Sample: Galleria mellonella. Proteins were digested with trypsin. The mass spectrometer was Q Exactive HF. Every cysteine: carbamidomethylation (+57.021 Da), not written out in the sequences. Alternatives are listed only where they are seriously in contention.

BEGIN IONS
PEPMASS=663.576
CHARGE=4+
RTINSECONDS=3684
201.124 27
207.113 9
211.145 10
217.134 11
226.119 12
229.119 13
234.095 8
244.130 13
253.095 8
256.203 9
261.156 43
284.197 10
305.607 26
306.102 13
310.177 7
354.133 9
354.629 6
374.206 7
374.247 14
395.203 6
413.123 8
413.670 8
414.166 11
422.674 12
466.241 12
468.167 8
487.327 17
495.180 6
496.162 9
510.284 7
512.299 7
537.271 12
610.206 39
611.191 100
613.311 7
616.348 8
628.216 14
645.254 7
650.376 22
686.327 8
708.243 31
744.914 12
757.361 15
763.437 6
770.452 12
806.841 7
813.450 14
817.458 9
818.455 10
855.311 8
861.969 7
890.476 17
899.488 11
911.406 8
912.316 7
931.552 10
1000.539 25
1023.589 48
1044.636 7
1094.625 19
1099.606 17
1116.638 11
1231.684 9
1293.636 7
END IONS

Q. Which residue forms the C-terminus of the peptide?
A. The residue is lysine (K).

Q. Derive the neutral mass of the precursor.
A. 2650.275 Da, which is the difference m/z − 1.00728 multiplied by 4.

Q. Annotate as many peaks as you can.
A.
mz,ion
261.156,y2+ +NK
487.327,y4+ +LI
813.450,y6+ +YY
1023.589,y8+ +PL
512.299,y8++
1094.625,y9+ +A
1231.684,y10+ +H
616.348,y10++
744.914,y13++ +SGL
818.455,y14++ +F
861.969,y15++ +S
890.476,y16++ +G
628.216,b5+
244.130,y2-NH3+
495.180,b4-H2O+
496.162,b4-NH3+
610.206,b5-H2O+
611.191,b5-NH3+
305.607,b5-H2O++
306.102,b5-NH3++
708.243,b6-NH3+
354.133,b6-H2O++
354.629,b6-NH3++
855.311,b7-NH3+
645.254,b12-H2O++
911.406,b17-NH3++
211.145,int PL
253.095,int HD
374.206,int PLY
395.203,int SGLH
413.123,int CHD
537.271,int PLYY
763.437,int PLYYLI

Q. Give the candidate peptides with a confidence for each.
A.
#1 QSCHDPFGSFSGLHAPLYYLINK (confidence 99%)

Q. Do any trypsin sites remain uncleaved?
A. No missed cleavages.